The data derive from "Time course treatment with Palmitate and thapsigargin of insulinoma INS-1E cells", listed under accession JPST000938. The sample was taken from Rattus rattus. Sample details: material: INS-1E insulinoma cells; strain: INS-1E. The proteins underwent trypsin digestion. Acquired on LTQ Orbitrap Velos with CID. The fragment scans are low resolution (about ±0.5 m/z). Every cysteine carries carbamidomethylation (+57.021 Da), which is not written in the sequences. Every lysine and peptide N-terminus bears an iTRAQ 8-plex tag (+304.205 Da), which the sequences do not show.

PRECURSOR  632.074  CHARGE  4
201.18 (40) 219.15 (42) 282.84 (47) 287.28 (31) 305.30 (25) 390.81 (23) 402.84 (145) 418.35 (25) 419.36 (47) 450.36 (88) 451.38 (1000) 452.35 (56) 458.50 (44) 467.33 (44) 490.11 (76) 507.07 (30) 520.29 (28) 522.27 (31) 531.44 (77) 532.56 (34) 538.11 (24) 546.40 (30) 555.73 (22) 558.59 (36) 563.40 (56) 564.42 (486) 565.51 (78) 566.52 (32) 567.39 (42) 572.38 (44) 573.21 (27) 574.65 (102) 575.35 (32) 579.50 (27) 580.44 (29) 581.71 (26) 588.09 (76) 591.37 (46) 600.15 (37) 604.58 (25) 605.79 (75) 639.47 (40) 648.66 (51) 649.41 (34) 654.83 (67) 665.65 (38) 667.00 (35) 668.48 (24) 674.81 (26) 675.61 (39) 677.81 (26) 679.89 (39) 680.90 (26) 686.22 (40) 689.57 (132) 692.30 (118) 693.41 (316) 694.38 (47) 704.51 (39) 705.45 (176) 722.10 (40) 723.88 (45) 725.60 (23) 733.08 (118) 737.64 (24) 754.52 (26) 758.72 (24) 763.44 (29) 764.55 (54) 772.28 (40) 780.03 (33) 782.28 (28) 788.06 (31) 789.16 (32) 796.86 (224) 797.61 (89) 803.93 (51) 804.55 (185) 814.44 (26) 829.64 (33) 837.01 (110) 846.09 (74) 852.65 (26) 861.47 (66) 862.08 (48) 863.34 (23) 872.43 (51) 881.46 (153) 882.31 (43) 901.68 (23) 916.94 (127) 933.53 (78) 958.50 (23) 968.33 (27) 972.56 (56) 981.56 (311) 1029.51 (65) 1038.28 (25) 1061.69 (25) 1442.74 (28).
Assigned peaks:
451.38 → y1
564.42 → y2
693.41 → y3
764.55 → y4
689.57 → y9++
733.08 → y10++
796.86 → y11++
861.47 → y12++
419.36 → b1
591.37 → b3
705.45 → b4
804.55 → b5
402.84 → b5++
933.53 → b6
1061.69 → b7
574.65 → b8++
1442.74 → b10
881.46 → b13++
916.94 → b14++
981.56 → b15++
546.40 → y2-H2O
837.01 → b12-H2O++
563.40 → a3
452.35 → y1 13C
565.51 → y2 13C
694.38 → y3 13C
First choice: NATNVEQSFM(ox)TM(ox)AAEIK
ID confidence: confident
PTMs: oxidation on M10 and oxidation on M12; Share of listed intensity explained: 59%; Bond coverage: 12 of 16; Order not shown by the fragments: A2-T3, F9-M10, T11-A13